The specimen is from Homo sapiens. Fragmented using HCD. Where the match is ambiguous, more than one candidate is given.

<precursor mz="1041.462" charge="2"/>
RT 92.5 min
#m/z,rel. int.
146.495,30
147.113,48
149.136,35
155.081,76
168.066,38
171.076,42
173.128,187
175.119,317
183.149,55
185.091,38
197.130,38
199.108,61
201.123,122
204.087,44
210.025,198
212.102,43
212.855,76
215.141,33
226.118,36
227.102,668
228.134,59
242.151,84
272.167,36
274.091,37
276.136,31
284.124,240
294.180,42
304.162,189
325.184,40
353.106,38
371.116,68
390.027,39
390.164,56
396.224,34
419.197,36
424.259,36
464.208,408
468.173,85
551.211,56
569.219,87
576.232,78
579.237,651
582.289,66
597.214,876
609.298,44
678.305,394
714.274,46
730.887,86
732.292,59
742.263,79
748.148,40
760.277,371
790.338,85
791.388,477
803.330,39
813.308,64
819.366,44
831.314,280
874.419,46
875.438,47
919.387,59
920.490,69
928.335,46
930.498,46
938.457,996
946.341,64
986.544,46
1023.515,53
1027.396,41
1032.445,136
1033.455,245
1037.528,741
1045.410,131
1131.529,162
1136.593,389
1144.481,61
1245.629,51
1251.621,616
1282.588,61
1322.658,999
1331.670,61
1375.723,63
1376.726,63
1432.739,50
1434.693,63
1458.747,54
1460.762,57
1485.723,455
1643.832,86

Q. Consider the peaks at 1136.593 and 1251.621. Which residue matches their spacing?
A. The residue matching the gap of 115.028 is aspartate (D), residue mass 115.027.

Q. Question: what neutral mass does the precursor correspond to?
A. From (m/z − 1.00728) × 2 we get 2080.909 Da.

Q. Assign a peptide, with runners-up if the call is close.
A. (-17.03)-QDSGPEYADVVFLVDSSDR
Reliability: 90%
Alternatives: none in contention

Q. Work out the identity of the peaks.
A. [(155.081, "internal-GP"), (175.119, "y(1)"), (199.108, "internal-PE-CO"), (227.102, "internal-PE"), (284.124, "internal-GPE"), (353.106, "b(4)-H2O"), (371.116, "b(4)"), (390.164, "internal-PEY"), (464.208, "y(4)"), (468.173, "b(5)"), (569.219, "a(6)"), (576.232, "internal-PEYAD"), (579.237, "y(5)"), (597.214, "b(6)"), (678.305, "y(6)"), (742.263, "b(7)-H2O"), (760.277, "b(7)"), (791.388, "y(7)"), (813.308, "b(8)-H2O"), (831.314, "b(8)"), (928.335, "b(9)-H2O"), (938.457, "y(8)"), (946.341, "b(9)"), (1027.396, "b(10)-H2O"), (1037.528, "y(9)"), (1045.410, "b(10)"), (1136.593, "y(10)"), (1144.481, "b(11)"), (1251.621, "y(11)"), (1322.658, "y(12)"), (1485.723, "y(13)")]